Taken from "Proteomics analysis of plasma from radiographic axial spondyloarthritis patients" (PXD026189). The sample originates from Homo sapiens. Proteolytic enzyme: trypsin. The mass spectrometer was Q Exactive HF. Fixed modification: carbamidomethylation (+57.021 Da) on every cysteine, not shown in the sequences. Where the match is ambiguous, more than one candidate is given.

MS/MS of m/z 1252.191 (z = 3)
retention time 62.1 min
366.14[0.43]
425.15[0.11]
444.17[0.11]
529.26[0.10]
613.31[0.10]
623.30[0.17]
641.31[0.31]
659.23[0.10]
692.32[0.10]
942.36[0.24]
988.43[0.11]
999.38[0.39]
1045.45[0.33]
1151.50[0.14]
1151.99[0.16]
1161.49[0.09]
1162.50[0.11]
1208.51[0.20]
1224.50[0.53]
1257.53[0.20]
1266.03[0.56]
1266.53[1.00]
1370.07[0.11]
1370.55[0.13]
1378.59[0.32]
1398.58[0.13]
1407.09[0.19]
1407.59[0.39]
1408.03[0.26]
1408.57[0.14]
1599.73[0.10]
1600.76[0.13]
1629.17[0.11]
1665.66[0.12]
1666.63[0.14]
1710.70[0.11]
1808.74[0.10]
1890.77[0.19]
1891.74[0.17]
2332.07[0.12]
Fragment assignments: 659.23 is y5 | 942.36 is y7 | 999.38 is y8 | 1224.50 is y10 | 1665.66 is y14 | 641.31 is b6 | 988.43 is b17++ | 1045.45 is b18++ | 1151.50 is b20++ | 1208.51 is b21++ | 1266.03 is b22++ | 1378.59 is b24++ | 1407.09 is b25++ | 623.30 is b6-H2O | 1257.53 is b22-NH3++ | 1370.07 is b24-NH3++ | 1398.58 is b25-NH3++ | 613.31 is a6 | 425.15 is int(CYT) | 444.17 is int(PWC) | 1266.53 is b22++ isotope | 1407.59 is b25++ isotope
Peptide matches:
#1 FSPATHPSEGLEENYCRNPDNDPQGPWCYTTD (fairly confident)
Theoretical neutral mass: 3753.5373 Da; Bonds covered: 9 of 31; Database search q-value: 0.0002; From protein: Plasminogen (PLG, P00747); Organism: Homo sapiens; Cleavage: one end was not made by the enzyme